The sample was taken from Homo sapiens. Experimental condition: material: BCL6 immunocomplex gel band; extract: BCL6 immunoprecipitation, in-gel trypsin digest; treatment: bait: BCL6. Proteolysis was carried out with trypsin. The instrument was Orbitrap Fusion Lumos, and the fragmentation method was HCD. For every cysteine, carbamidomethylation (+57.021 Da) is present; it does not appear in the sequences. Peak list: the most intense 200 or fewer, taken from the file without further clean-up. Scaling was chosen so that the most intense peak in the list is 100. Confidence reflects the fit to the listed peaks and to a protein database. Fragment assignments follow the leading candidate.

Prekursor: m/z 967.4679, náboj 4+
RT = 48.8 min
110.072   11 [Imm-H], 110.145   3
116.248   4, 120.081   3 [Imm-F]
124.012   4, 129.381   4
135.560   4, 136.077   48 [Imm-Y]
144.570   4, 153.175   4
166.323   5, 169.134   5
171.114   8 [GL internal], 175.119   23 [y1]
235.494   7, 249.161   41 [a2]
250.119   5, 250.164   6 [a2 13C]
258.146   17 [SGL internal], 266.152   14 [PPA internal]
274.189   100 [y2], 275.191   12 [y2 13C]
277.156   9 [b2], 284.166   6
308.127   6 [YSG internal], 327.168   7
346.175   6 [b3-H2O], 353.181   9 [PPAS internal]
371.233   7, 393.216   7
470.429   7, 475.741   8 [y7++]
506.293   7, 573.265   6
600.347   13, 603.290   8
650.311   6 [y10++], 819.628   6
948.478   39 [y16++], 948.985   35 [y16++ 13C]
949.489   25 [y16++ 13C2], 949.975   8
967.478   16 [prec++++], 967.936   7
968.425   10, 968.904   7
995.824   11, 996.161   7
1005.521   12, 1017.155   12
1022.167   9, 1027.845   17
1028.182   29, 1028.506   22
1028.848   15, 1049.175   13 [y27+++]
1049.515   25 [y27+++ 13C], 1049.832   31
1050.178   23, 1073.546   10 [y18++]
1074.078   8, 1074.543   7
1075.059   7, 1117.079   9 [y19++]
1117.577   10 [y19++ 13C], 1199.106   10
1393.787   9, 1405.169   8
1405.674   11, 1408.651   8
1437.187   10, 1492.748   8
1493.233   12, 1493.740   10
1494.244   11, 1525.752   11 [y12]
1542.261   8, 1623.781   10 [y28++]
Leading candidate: LYSGLSTPPASYSM(ox)YSHLPVSSLLFSDEEFRDVR
How sure: 0.85
Chemical formula: C174H260N42O56S | Precursor error: -2.2 ppm | Explained intensity: 53% | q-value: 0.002 | Protein match: B-cell lymphoma 6 protein (BCL6, P41182) | Species: Homo sapiens | Neutral mass: 3865.842 Da | Termini: one end was not made by the enzyme